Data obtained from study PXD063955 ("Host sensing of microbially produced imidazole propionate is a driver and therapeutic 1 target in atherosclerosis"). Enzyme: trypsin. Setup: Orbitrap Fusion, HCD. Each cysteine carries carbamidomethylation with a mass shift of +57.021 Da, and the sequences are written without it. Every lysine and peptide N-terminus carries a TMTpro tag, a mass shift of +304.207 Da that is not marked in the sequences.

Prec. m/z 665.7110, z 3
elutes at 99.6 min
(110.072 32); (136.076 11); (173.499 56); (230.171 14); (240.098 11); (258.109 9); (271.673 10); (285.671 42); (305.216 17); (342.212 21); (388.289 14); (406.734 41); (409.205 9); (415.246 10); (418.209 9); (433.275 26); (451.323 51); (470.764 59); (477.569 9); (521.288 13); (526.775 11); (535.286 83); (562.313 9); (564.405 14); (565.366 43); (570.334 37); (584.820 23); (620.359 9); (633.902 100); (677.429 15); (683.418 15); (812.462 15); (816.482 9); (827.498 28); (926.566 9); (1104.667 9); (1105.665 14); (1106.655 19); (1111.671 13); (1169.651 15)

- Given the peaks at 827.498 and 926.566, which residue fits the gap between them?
  Subtraction gives 99.068, which matches the residue mass of valine (V) (99.068).

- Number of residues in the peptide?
  11 residues.

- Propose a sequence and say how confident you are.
  QHLEQEVYVNK, probability 0.99

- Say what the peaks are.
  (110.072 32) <imm. H>; (136.076 11) <imm. Y>; (173.499 56) <?>; (230.171 14) <?>; (240.098 11) <internal-EQ-H2O>; (258.109 9) <internal-EQ>; (271.673 10) <?>; (285.671 42) <b2(2+)>; (305.216 17) <intact tag>; (342.212 21) <b3(2+)>; (388.289 14) <?>; (406.734 41) <b4(2+)>; (409.205 9) <?>; (415.246 10) <?>; (418.209 9) <?>; (433.275 26) <b1>; (451.323 51) <y1>; (470.764 59) <b5(2+)>; (477.569 9) <?>; (521.288 13) <?>; (526.775 11) <b6-NH3(2+)>; (535.286 83) <b6(2+)>; (562.313 9) <?>; (564.405 14) <?>; (565.366 43) <y2>; (570.334 37) <b2>; (584.820 23) <b7(2+)>; (620.359 9) <?>; (633.902 100) <?>; (677.429 15) <?>; (683.418 15) <b3>; (812.462 15) <b4>; (816.482 9) <?>; (827.498 28) <y4>; (926.566 9) <y5>; (1104.667 9) <?>; (1105.665 14) <?>; (1106.655 19) <?>; (1111.671 13) <?>; (1169.651 15) <?>

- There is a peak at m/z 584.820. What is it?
  That's b7(2+) at m/z 584.820, in other words the first 7 residues (QHLEQEV), charge 2+.

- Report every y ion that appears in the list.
  y1, y2, y4 and y5.